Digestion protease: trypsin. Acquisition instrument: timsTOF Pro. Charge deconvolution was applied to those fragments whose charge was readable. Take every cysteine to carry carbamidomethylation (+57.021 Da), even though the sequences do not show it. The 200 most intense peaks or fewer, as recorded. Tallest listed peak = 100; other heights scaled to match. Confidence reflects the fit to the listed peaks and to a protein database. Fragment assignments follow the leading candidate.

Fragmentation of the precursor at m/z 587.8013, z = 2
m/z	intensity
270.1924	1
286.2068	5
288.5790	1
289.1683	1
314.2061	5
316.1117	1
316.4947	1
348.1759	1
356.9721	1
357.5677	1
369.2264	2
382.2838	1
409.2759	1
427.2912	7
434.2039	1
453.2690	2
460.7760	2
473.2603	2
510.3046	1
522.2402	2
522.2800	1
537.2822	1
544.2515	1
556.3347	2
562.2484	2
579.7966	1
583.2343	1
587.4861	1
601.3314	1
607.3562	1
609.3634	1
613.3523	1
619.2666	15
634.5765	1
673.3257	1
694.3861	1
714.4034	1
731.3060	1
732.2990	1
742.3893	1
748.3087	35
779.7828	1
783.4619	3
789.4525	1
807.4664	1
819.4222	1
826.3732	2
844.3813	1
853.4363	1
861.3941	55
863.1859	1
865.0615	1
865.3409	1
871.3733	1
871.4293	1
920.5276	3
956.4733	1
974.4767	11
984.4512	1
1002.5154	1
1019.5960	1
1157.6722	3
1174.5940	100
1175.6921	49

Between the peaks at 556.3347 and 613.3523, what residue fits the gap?
That is a gap of 57.0176, so it matches glycine (G) (residue mass 57.0215).

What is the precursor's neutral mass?
1173.588 Da, found by subtracting 1.00728 from the m/z and multiplying the difference by 2.

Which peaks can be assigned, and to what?
562.2484 = y4, 619.2666 = y5, 748.3087 = y6, 861.3941 = y7, 974.4767 = y8, 314.2061 = b2, 427.2912 = b3, 556.3347 = b4, 613.3523 = b5, 742.3893 = b6, 956.4733 = y8-H2O, 409.2759 = b3-H2O, 853.4363 = b7-H2O, 714.4034 = a6, 1174.5940 = p, 316.1117 = EGE internal

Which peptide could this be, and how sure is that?
1. K[Lactyl]LLEGEEER (0.90)

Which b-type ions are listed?
b2, b3, b4, b5 and b6.

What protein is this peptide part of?
Prelamin-A/C (Lmna, P48678), residues 378 to 386; it is shared, with other genes numbering 2.

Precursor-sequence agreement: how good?
Since the calculated m/z is 587.8011, the error works out to +0.3 ppm.

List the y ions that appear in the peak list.
y4, y5, y6, y7 and y8.